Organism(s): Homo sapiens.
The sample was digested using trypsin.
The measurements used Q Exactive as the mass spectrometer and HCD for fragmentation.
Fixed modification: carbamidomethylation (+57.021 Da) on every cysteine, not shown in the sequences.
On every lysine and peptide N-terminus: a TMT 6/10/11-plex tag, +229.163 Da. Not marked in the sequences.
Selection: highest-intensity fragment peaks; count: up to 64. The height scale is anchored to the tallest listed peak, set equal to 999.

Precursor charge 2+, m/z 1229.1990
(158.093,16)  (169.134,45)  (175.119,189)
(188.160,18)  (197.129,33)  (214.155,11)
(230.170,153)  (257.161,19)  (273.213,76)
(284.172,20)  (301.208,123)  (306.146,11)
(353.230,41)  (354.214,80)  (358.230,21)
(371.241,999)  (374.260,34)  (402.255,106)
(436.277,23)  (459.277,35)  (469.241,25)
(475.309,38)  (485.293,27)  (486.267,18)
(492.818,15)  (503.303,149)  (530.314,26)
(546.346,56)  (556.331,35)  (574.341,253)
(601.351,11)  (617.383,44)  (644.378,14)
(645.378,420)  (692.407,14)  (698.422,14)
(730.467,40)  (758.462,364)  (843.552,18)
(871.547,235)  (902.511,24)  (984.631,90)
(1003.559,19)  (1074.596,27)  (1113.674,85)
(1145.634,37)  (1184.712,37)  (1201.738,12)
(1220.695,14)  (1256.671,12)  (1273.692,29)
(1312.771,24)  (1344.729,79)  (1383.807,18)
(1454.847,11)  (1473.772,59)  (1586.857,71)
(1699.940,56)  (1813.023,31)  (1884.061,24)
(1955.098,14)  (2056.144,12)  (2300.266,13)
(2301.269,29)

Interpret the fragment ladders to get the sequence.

The precursor is at m/z 1229.1990, its charge is 2+, and its neutral mass is 2456.383 Da.

Start at 19.018 (water plus a proton) and follow the y series from the C-terminus:
y1 175.119: +156.101 = R
y3 371.241: +196.122 = possibly P + V (order not shown)
y4 486.267: +115.026 = D
y6 698.422: +212.155 = possibly L/I + V (order not shown)
y8 902.511: +204.089 = possibly F + G (order not shown)
y9 1003.559: +101.048 = T
y10 1074.596: +71.037 = A
y11 1145.634: +71.038 = A
y12 1273.692: +128.058 = Q
y13 1344.729: +71.037 = A
y14 1473.772: +129.043 = E
y15 1586.857: +113.085 = L/I
y16 1699.940: +113.083 = L/I
y17 1813.023: +113.083 = L/I
y18 1884.061: +71.038 = A
y19 1955.098: +71.037 = A
y20 2056.144: +101.046 = T
Going from the last y ion to the whole peptide (MH+): 401.25 = possibly A + T, after taking off the terminal +229.16 (order not shown)

Series: b; read from: N-terminus; start: a proton (1.007):
b1 301.208: +300.201 = A with the terminal +229.16
b2 402.255: +101.047 = T
b3 503.303: +101.048 = T
b4 574.341: +71.038 = A
b5 645.378: +71.037 = A
b6 758.462: +113.084 = L/I
b7 871.547: +113.085 = L/I
b8 984.631: +113.084 = L/I
b9 1113.674: +129.043 = E
b10 1184.712: +71.038 = A
b11 1312.771: +128.059 = Q
b12 1383.807: +71.036 = A
b13 1454.847: +71.040 = A

Putting the steps together: ATTAALLLEAQAAT<gap 204.089><gap 212.155>D<gap 196.122>R. This is not a full sequence. Any L could be I.

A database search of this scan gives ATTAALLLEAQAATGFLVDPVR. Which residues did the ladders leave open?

204.089: GF, 204.090 by calculation
212.155: LV, 212.152 by calculation
196.122: PV, 196.121 by calculation
The whole peptide comes to 2456.384 Da, against 2456.383 measured.

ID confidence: confident
Fragment annotation: y1 = 175.119 | y3 = 371.241 | y4 = 486.267 | y6 = 698.422 | y8 = 902.511 | y9 = 1003.559 | y10 = 1074.596 | y11 = 1145.634 | y12 = 1273.692 | y13 = 1344.729 | y14 = 1473.772 | y15 = 1586.857 | y16 = 1699.940 | y17 = 1813.023 | y18 = 1884.061 | y19 = 1955.098 | y20 = 2056.144 | b1 = 301.208 | b2 = 402.255 | b3 = 503.303 | b4 = 574.341 | b5 = 645.378 | b6 = 758.462 | b7 = 871.547 | b8 = 984.631 | b9 = 1113.674 | b10 = 1184.712 | b11 = 1312.771 | b12 = 1383.807 | b13 = 1454.847 | y1-17 = 158.093 | y2-17 = 257.161 | y3-18 = 353.230 | y3-17 = 354.214 | y4-17 = 469.241 | y12-17 = 1256.671 | b3-18 = 485.293 | b4-18 = 556.331 | a1 = 273.213 | a2 = 374.260 | a3 = 475.309 | a4 = 546.346 | a5 = 617.383 | a6 = 730.467 | a7 = 843.552 | prec-17^2+ = 1220.695 | internal PV-28 = 169.134 | internal PV = 197.129 | internal TGF = 306.146 | tag ion = 230.170